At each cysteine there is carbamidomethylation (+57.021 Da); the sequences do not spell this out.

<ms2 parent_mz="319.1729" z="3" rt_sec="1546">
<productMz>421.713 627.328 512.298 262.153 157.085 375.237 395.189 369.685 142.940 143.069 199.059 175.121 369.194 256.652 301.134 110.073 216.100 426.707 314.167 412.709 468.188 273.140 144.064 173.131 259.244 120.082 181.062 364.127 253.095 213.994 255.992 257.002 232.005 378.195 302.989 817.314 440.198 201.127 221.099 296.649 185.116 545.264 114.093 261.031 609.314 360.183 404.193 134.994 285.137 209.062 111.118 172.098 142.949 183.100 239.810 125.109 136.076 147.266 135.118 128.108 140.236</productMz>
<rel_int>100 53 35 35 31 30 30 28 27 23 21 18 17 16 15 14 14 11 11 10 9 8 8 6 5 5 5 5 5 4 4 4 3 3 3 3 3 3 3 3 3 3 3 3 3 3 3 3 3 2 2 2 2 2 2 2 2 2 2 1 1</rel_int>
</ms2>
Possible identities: {"LSQN[Deamidated]HISR": "almost certain, 99%"}
Elemental formula: C39H66N14O14
Source protein: Prolargin (PRELP, P51888)
Protein positions: 178-185
Residues whose order the peaks leave open: none
Assigned peaks:
Imm-H 110.073
a2 173.131
y1 175.121
b2 201.127
SQ internal 216.100
N[Deamidated]H internal 253.095
y4 2+ 256.652
y2 262.153
y5 2+ 314.167
y6-H2O 2+ 369.194
y6-NH3 2+ 369.685
y3 375.237
y6 2+ 378.195
y7-H2O 2+ 412.709
y7 2+ 421.713
SQN[Deamidated]H internal 468.188
y4 512.298
y5-H2O 609.314
y5 627.328

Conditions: Organism: Homo sapiens. The protease used was trypsin. Fragmented using HCD.